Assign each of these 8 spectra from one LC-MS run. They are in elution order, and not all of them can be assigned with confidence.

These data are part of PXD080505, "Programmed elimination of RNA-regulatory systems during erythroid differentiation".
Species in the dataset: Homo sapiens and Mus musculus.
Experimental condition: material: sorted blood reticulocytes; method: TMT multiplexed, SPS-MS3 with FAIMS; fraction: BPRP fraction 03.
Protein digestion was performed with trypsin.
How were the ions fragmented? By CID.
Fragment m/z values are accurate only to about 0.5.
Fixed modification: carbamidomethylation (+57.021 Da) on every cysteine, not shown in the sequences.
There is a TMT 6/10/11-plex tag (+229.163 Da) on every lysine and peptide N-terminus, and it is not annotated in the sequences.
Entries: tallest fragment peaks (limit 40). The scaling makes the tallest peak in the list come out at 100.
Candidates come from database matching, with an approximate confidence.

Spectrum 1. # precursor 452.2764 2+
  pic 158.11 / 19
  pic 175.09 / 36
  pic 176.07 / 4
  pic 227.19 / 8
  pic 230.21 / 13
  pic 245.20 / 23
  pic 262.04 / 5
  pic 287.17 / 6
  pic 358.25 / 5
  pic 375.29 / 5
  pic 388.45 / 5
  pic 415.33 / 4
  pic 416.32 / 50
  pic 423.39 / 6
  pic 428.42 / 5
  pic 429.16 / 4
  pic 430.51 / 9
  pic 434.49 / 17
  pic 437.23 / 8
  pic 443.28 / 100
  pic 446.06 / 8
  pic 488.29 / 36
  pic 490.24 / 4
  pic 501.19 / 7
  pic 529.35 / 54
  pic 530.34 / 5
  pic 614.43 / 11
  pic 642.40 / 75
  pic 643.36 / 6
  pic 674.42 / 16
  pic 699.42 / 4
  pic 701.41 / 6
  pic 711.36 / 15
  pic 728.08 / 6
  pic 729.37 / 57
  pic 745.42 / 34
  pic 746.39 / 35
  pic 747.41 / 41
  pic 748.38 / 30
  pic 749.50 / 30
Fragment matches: no assignments
Best match: no confident match

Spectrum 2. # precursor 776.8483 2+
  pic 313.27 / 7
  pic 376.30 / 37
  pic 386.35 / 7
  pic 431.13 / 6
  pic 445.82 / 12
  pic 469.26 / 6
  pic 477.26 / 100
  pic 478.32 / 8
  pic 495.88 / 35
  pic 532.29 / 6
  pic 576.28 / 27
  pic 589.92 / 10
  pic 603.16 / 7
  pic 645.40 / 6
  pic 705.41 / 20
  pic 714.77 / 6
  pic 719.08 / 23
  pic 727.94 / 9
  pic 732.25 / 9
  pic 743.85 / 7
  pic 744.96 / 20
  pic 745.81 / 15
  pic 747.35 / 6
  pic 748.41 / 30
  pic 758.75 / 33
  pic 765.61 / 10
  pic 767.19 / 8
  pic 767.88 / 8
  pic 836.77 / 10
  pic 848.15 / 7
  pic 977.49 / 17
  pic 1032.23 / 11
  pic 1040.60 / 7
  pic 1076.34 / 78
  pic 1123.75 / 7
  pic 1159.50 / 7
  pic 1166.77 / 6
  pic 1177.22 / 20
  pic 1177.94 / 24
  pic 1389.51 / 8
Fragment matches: no assignments
Best match: no confident match

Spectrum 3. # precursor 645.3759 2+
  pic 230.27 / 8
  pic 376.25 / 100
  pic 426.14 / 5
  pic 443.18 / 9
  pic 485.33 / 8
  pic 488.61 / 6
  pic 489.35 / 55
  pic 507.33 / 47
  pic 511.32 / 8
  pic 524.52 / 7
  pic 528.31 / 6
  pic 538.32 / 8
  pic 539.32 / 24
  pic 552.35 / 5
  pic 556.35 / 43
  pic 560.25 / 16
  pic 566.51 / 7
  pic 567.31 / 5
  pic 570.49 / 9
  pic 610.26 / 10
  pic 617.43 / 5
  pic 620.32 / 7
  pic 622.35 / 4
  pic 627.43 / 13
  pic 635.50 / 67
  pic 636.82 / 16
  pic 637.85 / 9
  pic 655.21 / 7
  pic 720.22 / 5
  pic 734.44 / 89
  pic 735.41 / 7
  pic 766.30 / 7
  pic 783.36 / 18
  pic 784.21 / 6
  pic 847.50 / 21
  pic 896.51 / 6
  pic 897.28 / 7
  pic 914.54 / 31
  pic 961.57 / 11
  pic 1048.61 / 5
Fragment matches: no assignments
Best match: unknown

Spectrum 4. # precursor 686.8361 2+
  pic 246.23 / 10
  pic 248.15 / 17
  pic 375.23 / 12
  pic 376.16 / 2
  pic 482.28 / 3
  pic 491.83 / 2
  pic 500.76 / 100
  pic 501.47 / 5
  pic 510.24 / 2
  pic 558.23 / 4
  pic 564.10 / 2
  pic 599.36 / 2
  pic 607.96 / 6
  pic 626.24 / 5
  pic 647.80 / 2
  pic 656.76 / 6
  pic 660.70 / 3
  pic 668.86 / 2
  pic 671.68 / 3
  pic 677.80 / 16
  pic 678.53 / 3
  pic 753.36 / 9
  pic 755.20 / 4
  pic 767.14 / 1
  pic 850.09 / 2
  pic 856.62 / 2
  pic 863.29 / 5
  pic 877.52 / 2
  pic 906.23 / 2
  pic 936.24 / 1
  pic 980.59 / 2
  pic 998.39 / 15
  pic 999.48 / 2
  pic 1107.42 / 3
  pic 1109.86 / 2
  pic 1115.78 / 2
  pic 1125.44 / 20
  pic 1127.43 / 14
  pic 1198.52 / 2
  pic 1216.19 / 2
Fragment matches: no assignments
Best match: no confident match

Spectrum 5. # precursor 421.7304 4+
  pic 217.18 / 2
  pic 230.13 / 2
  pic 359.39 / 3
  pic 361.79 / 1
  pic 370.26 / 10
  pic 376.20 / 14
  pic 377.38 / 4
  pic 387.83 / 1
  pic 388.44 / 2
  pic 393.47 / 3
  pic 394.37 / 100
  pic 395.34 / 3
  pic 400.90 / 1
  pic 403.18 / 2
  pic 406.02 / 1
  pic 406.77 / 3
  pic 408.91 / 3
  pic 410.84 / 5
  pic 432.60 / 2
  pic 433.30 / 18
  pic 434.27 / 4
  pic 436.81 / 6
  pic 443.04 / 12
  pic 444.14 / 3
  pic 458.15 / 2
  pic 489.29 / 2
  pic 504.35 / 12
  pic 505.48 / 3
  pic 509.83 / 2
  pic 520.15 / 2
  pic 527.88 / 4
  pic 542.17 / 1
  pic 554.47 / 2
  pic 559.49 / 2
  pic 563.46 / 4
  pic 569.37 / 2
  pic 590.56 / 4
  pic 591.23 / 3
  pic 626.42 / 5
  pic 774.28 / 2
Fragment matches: no assignments
Best match: no peptide assigned

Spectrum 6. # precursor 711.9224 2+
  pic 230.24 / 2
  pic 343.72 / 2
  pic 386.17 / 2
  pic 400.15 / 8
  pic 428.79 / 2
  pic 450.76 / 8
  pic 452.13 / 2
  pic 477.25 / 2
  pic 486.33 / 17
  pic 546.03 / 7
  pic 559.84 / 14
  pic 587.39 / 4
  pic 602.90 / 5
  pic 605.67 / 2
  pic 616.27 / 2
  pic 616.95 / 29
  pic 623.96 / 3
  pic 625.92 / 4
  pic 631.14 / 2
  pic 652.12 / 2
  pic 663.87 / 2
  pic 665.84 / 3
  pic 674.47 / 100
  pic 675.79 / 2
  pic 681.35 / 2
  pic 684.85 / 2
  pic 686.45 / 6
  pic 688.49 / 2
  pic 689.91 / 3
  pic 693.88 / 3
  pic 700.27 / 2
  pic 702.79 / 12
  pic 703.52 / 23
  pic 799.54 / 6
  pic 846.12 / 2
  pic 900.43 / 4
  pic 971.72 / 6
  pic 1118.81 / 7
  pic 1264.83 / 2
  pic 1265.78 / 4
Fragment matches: no assignments
Best match: no reliable match

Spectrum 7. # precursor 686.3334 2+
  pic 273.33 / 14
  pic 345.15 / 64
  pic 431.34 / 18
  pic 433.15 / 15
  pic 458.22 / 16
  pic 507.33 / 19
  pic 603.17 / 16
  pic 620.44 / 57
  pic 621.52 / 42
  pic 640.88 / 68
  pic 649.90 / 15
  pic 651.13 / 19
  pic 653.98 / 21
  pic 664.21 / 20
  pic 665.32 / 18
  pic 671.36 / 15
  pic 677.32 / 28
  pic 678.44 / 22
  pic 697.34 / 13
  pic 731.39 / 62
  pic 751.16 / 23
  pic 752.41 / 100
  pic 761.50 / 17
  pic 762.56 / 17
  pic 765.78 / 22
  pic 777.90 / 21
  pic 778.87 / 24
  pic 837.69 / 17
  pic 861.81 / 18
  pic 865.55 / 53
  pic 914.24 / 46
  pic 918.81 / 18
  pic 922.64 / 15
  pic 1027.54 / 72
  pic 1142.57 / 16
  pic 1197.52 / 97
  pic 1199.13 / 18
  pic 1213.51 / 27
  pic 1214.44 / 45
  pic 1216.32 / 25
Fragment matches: 507.33 y(4) | 620.44 y(5) | 751.16 y(6) | 914.24 y(7) | 1027.54 y(8) | 345.15 b(1) | 458.22 b(2) | 752.41 b(4) | 865.55 b(5) | 922.64 b(6) | 1197.52 b(8) | 433.15 y(3)-NH3 | 677.32 parent-H2O²⁺
Best match: DLYMIGCDR
Probability correct: 99%
Explained intensity: 48%
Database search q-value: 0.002
Organism: Mus musculus

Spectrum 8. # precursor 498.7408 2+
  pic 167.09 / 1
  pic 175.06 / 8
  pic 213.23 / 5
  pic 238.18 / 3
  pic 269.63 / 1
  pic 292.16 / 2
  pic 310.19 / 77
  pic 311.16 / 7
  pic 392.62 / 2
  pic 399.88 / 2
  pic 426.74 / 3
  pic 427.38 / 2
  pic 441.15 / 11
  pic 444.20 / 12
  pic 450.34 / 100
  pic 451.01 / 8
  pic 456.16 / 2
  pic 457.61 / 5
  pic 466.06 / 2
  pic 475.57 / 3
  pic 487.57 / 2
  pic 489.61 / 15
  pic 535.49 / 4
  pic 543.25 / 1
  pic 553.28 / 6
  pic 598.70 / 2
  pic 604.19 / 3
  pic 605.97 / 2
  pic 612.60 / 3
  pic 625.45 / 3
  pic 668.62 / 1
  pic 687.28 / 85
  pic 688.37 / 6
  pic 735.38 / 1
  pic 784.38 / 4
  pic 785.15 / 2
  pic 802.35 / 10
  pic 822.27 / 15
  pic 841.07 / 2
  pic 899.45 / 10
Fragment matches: no assignments
Best match: none found